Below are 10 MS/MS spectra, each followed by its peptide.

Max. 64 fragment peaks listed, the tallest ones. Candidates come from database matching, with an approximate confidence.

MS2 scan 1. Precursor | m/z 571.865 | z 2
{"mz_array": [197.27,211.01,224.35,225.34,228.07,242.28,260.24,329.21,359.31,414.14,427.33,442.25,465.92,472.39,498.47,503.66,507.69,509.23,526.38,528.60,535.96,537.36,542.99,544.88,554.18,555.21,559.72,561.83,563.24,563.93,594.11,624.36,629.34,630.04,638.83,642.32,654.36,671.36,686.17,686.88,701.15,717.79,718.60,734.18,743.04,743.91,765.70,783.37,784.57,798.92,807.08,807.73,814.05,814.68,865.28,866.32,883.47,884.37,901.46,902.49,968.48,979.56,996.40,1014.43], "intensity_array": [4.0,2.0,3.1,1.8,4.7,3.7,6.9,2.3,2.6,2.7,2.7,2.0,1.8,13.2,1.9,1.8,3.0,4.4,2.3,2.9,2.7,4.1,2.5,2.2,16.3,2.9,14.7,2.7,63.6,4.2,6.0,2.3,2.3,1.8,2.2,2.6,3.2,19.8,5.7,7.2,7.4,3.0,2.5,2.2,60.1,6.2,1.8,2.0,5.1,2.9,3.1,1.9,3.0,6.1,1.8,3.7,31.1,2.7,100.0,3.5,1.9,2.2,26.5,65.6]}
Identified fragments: 260.24 (y2 +IK) | 359.31 (y3 +V) | 472.39 (y4 +L) | 901.46 (y8) | 1014.43 (y9 +I) | 329.21 (b3 +KIS) | 671.36 (b6 +IND) | 784.57 (b7 +L) | 883.47 (b8 +V) | 996.40 (b9 +I) | 654.36 (b6-NH3) | 979.56 (b9-NH3) | 563.24 (precursor-H2O²⁺) | 884.37 (b8+i) | 902.49 (y8+i)
Peptide matches: {"KISINDLVIK": "almost certain"}
Theoretical neutral mass: 1141.7071 Da
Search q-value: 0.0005

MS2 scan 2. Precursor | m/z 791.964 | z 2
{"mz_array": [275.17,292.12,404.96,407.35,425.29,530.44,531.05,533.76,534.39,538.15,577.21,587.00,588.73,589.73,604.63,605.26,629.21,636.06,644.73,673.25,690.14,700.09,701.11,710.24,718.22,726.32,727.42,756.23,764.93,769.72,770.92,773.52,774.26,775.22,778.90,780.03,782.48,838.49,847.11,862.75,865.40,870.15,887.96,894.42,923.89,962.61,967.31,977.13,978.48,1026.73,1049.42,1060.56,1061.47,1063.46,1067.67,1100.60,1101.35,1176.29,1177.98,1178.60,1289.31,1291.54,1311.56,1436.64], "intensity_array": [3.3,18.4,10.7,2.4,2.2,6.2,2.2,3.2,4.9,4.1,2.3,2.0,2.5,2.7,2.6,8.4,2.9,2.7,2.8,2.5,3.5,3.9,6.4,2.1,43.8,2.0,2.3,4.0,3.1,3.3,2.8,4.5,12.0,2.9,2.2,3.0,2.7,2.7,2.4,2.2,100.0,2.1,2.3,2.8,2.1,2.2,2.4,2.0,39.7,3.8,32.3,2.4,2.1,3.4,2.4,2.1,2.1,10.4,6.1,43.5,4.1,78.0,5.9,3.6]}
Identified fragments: 865.40 (y7) | 978.48 (y8 +L) | 1049.42 (y9 +A) | 1178.60 (y10 +E) | 589.73 (y10²⁺) | 1291.54 (y11 +I) | 292.12 (b2 +YQ) | 404.96 (b3 +I) | 605.26 (b5 +EA) | 718.22 (b6 +L) | 1063.46 (b9 +PTF) | 1176.29 (b10 +I) | 1436.64 (b12 +IF) | 275.17 (b2-NH3) | 587.00 (b5-H2O) | 577.21 (a5)
Peptide matches: {"YQIEALPTFIIFK": "almost certain"}
Theoretical neutral mass: 1581.8807 Da
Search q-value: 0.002

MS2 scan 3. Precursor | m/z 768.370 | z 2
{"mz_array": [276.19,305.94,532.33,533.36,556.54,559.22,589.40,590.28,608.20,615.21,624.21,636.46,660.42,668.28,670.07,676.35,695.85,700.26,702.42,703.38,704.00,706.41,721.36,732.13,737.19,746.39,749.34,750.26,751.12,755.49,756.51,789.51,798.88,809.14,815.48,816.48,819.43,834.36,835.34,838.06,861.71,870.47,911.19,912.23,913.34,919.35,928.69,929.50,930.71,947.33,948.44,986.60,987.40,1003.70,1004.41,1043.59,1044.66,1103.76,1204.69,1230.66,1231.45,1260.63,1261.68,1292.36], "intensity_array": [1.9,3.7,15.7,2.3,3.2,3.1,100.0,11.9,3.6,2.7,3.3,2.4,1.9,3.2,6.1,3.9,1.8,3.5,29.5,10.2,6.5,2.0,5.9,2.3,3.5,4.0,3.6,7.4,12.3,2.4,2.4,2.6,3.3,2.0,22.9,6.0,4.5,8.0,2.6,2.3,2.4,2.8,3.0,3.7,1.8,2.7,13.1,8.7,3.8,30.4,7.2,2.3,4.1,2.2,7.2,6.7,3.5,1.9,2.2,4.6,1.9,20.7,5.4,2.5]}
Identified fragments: 532.33 (y4) | 589.40 (y5 +G) | 702.42 (y6 +L) | 815.48 (y7 +L) | 928.69 (y8 +I) | 1043.59 (y9 +D) | 1260.63 (y11 +GC[+57.0215]) | 276.19 (b2 +FQ) | 608.20 (b5 +GC[+57.0215]D) | 721.36 (b6 +I) | 834.36 (b7 +L) | 947.33 (b8 +L) | 1004.41 (b9 +G) | 1230.66 (b11 +PE) | 986.60 (b9-H2O) | 533.36 (y4+i) | 703.38 (y6+i) | 835.34 (b7+i) | 948.44 (b8+i) | 1044.66 (y9+i) | 1261.68 (y11+i)
Peptide matches: {"FQGC[+57.0215]DILLGPEMR": "almost certain"}
Theoretical neutral mass: 1534.7272 Da
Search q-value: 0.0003

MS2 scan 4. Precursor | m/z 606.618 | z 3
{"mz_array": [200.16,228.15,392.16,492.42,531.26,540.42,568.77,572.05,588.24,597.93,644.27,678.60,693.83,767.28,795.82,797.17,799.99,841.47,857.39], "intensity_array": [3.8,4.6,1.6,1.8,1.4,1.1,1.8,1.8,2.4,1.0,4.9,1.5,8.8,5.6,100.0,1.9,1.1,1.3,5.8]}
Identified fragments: 644.27 (y12²⁺) | 693.83 (y13²⁺ +V) | 767.28 (y14²⁺ +F) | 795.82 (y15²⁺ +G) | 228.15 (b2 +NI) | 200.16 (a2)
Peptide matches: {"NIGFVSADVGLDADHC[+57.0215]K": "highly likely"}
Theoretical neutral mass: 1816.8414 Da
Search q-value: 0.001

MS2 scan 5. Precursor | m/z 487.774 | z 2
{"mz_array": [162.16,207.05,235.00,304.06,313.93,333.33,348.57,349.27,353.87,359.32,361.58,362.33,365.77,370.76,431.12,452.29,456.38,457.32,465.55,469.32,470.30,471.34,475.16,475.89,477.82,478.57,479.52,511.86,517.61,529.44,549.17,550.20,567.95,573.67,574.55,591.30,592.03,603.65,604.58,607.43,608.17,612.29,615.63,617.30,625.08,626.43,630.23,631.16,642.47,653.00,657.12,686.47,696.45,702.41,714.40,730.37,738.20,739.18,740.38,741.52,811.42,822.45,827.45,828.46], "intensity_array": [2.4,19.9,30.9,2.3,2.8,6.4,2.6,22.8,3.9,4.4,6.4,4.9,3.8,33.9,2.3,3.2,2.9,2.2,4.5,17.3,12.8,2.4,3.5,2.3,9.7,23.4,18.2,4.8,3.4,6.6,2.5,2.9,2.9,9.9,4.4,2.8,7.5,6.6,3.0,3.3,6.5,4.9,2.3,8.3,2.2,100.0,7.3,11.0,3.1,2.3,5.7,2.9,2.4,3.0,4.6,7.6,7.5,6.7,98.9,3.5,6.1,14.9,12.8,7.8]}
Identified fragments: 333.33 (y3 +SVK) | 529.44 (y5 +PV) | 626.43 (y6 +P) | 740.38 (y7 +N) | 370.76 (y7²⁺) | 235.00 (b2 +YA) | 349.27 (b3 +N) | 642.47 (b6 +PPV) | 207.05 (a2) | 478.57 (precursor-H2O²⁺) | 741.52 (y7+i)
Peptide matches: {"YANPPVSVK": "almost certain"}
Theoretical neutral mass: 973.5233 Da
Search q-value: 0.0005

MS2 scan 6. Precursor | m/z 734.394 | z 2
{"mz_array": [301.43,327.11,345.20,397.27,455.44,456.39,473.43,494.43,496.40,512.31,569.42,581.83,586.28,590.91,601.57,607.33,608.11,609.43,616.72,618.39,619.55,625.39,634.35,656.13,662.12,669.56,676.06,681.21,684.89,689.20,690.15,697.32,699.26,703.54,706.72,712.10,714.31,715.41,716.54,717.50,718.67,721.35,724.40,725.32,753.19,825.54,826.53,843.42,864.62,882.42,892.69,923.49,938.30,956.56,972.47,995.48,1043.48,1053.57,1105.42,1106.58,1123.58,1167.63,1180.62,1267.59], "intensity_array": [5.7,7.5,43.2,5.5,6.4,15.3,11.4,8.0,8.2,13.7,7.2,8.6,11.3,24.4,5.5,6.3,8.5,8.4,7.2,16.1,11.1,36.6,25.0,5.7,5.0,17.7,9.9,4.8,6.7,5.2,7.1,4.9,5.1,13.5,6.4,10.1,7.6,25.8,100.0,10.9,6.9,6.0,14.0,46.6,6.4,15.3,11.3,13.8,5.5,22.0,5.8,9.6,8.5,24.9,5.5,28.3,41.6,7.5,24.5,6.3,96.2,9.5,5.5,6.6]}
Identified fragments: 345.20 (y3 +PTK) | 473.43 (y4 +Q) | 586.28 (y5 +L) | 715.41 (y6 +E) | 843.42 (y7 +Q) | 956.56 (y8 +L) | 1043.48 (y9 +S) | 1180.62 (y10 +H) | 590.91 (y10²⁺) | 1267.59 (y11 +S) | 634.35 (y11²⁺) | 684.89 (y12²⁺ +T) | 512.31 (b5) | 625.39 (b6 +L) | 882.42 (b8 +QE) | 995.48 (b9 +L) | 1123.58 (b10 +Q) | 327.11 (y3-H2O) | 569.42 (y5-NH3) | 697.32 (y6-H2O) | 825.54 (y7-H2O) | 581.83 (y10-H2O²⁺) | 676.06 (y12-H2O²⁺) | 607.33 (b6-H2O) | 397.27 (a4) | 725.32 (precursor-H2O²⁺)
Peptide matches: {"VTSHSLQELQPTK": "almost certain"}
Theoretical neutral mass: 1466.7729 Da
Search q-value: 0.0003

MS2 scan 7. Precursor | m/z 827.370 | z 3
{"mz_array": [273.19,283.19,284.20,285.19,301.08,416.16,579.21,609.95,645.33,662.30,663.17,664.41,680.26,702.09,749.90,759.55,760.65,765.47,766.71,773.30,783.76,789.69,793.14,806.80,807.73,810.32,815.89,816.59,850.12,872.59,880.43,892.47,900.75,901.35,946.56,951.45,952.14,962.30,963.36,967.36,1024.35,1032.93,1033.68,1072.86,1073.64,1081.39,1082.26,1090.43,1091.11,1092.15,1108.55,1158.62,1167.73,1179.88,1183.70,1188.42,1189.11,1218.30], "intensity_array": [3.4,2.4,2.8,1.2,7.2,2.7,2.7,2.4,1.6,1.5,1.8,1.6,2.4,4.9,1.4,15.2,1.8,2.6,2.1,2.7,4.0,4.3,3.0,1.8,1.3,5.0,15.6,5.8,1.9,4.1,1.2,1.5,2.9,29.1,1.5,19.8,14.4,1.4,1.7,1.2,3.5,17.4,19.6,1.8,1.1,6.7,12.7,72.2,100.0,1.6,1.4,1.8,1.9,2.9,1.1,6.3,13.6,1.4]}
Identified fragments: 765.47 (y6) | 1081.39 (y9 +NSD) | 609.95 (y10²⁺ +H) | 702.09 (y12²⁺ +AI) | 759.55 (y13²⁺ +D) | 815.89 (y14²⁺ +I) | 872.59 (y15²⁺ +L) | 901.35 (y16²⁺ +G) | 951.45 (y17²⁺ +T) | 1032.93 (y18²⁺ +Y) | 1090.43 (y19²⁺ +D) | 789.69 (y20³⁺ +W) | 301.08 (b2 +NW) | 416.16 (b3 +D) | 579.21 (b4 +Y) | 680.26 (b5 +T) | 283.19 (b2-H2O) | 284.20 (b2-NH3) | 273.19 (a2)
Peptide matches: {"NWDYTGLIDAIHNSDGNC[+57.0215]WTK": "almost certain"}
Theoretical neutral mass: 2479.0863 Da
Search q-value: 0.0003

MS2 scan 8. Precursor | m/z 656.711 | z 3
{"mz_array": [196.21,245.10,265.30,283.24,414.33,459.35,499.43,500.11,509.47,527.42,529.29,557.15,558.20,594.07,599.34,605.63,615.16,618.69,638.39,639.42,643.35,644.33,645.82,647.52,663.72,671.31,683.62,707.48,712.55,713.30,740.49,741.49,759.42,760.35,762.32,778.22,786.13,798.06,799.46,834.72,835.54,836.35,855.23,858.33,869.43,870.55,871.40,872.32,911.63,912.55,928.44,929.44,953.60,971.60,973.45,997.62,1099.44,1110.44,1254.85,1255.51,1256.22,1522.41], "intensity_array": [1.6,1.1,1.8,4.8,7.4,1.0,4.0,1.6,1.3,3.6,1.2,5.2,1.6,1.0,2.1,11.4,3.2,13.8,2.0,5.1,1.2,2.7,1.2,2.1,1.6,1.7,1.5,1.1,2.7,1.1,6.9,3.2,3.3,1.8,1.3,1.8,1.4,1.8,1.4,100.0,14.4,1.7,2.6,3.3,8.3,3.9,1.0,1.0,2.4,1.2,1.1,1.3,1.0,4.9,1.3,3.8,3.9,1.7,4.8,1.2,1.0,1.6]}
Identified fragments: 414.33 (y4) | 527.42 (y5 +L) | 740.49 (y8 +GGV) | 869.43 (y9 +E) | 997.62 (y10 +K) | 499.43 (y10²⁺) | 605.63 (y12²⁺ +VL) | 834.72 (y16²⁺) | 599.34 (y17³⁺ +K) | 618.69 (y18³⁺ +G) | 644.33 (b6) | 759.42 (b7 +D) | 858.33 (b8 +V) | 971.60 (b9 +L) | 615.16 (b11²⁺ +KE) | 855.23 (b17²⁺) | 911.63 (b18²⁺ +I) | 283.24 (b3-H2O) | 741.49 (y8+i) | 760.35 (b7+i) | 870.55 (y9+i)
Peptide matches: {"DGKPFVDVLKEGGVLPGIK": "almost certain"}
Theoretical neutral mass: 1967.1092 Da
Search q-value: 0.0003

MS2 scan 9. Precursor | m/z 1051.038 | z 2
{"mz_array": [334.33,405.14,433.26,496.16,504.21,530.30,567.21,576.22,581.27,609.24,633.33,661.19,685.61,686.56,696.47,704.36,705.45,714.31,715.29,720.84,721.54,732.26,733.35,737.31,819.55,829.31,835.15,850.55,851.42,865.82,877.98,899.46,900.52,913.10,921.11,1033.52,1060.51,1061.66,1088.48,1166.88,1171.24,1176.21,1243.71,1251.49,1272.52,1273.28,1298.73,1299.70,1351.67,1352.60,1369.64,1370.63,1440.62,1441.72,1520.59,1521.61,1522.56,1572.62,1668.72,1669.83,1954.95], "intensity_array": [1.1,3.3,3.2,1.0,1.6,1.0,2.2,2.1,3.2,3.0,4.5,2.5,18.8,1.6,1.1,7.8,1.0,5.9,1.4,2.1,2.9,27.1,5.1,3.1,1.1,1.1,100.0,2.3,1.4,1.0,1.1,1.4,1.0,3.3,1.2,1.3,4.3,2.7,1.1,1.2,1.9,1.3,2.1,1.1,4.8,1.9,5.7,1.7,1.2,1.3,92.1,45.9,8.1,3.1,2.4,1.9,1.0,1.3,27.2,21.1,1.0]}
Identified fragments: 581.27 (y5) | 737.31 (y7 +GV) | 850.55 (y8 +L) | 1060.51 (y10 +PI) | 1272.52 (y12 +PD) | 1369.64 (y13 +P) | 685.61 (y13²⁺) | 1440.62 (y14 +A) | 720.84 (y14²⁺) | 1668.72 (y16 +PM) | 835.15 (y16²⁺) | 913.10 (y18²⁺ +GV) | 433.26 (b4) | 661.19 (b6 +PM) | 732.26 (b7 +A) | 829.31 (b8 +P) | 1251.49 (b12) | 1520.59 (b15 +LGV) | 1351.67 (y13-H2O) | 714.31 (b7-H2O) | 405.14 (a4) | 633.33 (a6) | 704.36 (a7) | 715.29 (b7-H2O+i) | 733.35 (b7+i) | 851.42 (y8+i) | 1061.66 (y10+i) | 1370.63 (y13+i) | 1441.72 (y14+i) | 1521.61 (b15+i) | 1669.83 (y16+i)
Peptide matches: {"FEGVPMAPPDPILGVSEAFK": "almost certain"}
Theoretical neutral mass: 2100.0602 Da
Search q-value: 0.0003

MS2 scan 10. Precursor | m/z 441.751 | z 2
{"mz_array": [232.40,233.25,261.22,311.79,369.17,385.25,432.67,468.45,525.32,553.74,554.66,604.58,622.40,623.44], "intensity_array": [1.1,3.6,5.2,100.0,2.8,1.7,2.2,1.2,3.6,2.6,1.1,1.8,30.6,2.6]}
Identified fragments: 369.17 (y3 +HGR) | 525.32 (y5 +GV) | 622.40 (y6 +P) | 311.79 (y6²⁺) | 261.22 (b2 +LF) | 233.25 (a2) | 432.67 (precursor-H2O²⁺)
Peptide matches: {"LFPGVHGR": "almost certain"}
Theoretical neutral mass: 881.4872 Da
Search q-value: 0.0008

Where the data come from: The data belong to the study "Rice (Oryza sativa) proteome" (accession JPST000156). Sample organism: Oryza sativa. Tryptic digests of cultured rice cell proteins, optionally fractionated by SCX or IEF; nanoLC-MS/MS on an LTQ Orbitrap hybrid ion trap-orbitrap. The protease here was trypsin. Tandem mass spectra were obtained on LTQ Orbitrap. Expect fragment mass errors of up to 0.5 m/z.